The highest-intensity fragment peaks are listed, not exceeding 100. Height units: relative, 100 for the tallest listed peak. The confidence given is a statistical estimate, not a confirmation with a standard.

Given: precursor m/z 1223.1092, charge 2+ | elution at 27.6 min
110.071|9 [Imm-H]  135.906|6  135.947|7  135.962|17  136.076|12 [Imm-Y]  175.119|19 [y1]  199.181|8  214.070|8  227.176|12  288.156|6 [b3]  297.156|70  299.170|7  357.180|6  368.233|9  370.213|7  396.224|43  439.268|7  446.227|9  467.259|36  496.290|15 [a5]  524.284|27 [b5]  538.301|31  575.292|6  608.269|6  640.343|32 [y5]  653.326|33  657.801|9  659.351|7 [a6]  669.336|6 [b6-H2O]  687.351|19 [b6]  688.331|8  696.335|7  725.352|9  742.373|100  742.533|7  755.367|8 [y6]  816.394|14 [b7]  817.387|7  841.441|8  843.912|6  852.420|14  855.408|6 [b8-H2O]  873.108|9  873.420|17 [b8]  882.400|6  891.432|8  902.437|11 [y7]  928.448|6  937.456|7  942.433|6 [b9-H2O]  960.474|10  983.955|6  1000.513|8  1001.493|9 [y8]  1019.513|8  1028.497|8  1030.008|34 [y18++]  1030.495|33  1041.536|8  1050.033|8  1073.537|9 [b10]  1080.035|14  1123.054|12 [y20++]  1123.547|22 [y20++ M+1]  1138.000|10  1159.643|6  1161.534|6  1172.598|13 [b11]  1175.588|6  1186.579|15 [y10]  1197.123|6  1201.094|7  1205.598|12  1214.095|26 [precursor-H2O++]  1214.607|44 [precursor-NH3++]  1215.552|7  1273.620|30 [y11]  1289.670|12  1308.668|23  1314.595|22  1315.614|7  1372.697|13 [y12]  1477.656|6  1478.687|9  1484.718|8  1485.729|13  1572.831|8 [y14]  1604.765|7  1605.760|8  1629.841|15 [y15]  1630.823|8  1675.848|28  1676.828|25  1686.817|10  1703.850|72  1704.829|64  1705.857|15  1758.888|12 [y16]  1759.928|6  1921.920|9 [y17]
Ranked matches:
  TVSVHYEGSLVSGQVFDSSYKR, probability 0.99
PTMs: none | Chemical formula: C108H165N29O36 | Calculated monoisotopic mass: 2444.1972 Da | Mass error: +2.7 ppm | Matched intensity: 32% | Cleavages seen: 15 of 21 | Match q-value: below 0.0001 | Measured neutral mass: 2444.204 Da | Stretches of unproven order: T1-V2, S9-L10, G13-Q14, S18-K21

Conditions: Organisms in this study: Cellulophaga lytica and Pseudosulfitobacter pseudonitzschiae. Recorded for this sample: material: cells from agar colonies; medium: RMAR agar (1.2% agar). Digest: trypsin. The mass spectrometer used was Orbitrap Exploris 480, with HCD as the fragmentation method.